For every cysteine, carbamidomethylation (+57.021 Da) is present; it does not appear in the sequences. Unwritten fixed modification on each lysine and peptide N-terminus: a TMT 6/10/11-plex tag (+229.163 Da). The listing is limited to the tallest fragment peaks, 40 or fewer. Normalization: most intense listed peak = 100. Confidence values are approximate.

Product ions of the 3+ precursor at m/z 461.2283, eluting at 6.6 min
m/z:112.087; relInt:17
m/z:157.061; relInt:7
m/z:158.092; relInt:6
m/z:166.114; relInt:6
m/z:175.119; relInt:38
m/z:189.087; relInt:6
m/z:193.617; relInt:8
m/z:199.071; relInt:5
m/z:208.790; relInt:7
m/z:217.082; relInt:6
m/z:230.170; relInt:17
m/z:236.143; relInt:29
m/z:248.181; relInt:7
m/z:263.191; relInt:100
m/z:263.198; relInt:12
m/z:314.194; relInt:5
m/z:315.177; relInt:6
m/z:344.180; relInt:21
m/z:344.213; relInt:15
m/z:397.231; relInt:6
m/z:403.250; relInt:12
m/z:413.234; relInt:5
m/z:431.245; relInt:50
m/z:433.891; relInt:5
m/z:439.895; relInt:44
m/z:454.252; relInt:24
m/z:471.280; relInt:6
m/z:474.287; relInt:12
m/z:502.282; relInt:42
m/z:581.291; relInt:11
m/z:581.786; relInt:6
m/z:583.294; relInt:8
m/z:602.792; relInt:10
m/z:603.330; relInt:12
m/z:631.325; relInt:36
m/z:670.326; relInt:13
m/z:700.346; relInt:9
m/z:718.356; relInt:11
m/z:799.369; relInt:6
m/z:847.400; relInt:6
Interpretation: NSAESEGM[Oxidation]RR 0.99
Modified residues: oxidation on M8
Formula: C50[13C]4H93N18[15N]O21S
Monoisotopic mass: 1380.6619 Da
Matched peaks: 112.087 -> Imm-R-NH3, 158.092 -> y(1)-NH3, 166.114 -> y(2)²⁺, 175.119 -> y(1), 230.170 -> cleaved tag, 314.194 -> y(2)-NH3, 344.213 -> b(1), 403.250 -> a(2), 413.234 -> b(2)-H2O, 431.245 -> b(2), 439.895 -> parent-CH4SO³⁺, 471.280 -> y(4)-CH4SO, 474.287 -> a(3), 502.282 -> b(3), 603.330 -> a(4), 631.325 -> b(4), 700.346 -> b(5)-H2O, 718.356 -> b(5), 847.400 -> b(6)

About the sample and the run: The sample comes from Homo sapiens. Conditions of this sample: run type: fraction series; material: cells; fraction: 1. Digested with trypsin. Data were collected with HCD fragmentation on Q Exactive HF.